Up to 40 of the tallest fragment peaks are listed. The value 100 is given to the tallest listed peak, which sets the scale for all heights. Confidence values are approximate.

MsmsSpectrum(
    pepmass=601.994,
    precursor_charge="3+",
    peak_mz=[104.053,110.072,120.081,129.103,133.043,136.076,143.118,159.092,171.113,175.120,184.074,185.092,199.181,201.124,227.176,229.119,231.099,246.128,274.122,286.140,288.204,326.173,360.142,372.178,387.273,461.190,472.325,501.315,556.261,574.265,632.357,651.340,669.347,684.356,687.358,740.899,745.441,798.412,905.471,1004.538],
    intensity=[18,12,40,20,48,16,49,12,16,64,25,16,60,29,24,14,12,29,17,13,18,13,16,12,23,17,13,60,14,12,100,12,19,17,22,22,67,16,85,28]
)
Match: LLTTEEIVC(cam)LMNVLR (0.99)
Modifications: carbamidomethylation on C9
Formula: C78H138N20O24S2
Calculated monoisotopic mass: 1802.9634 Da
Share of listed intensity explained: 66%
Bond coverage: 10 of 14
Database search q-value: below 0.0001
Neutral mass: 1802.960 Da
Peak identities:
  632.357 y5
  905.471 y7
  745.441 y6
  175.120 y1
  501.315 y4
  199.181 a2
  133.043 C(cam) immonium
  246.128 internal C(cam)L-CO
  1004.538 y8
  227.176 b2
  387.273 y3
  687.358 b6
  669.347 b6-H2O
  104.053 M immonium
  288.204 y2
  274.122 internal C(cam)L
  461.190 internal TTEE
  360.142 internal TEE
  231.099 internal TE
  372.178 internal EEI

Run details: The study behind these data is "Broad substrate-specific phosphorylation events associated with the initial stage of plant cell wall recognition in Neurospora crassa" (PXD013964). The sample derives from Neurospora crassa. The sample: strain: FGSC 2489; genotype: wild type; medium: Vogel's salts, pre-grown on 2% sucrose; treatment: cellobiose; dose: 0.5%; time: 2 minute. The proteins were cleaved with trypsin. Recorded on Q Exactive.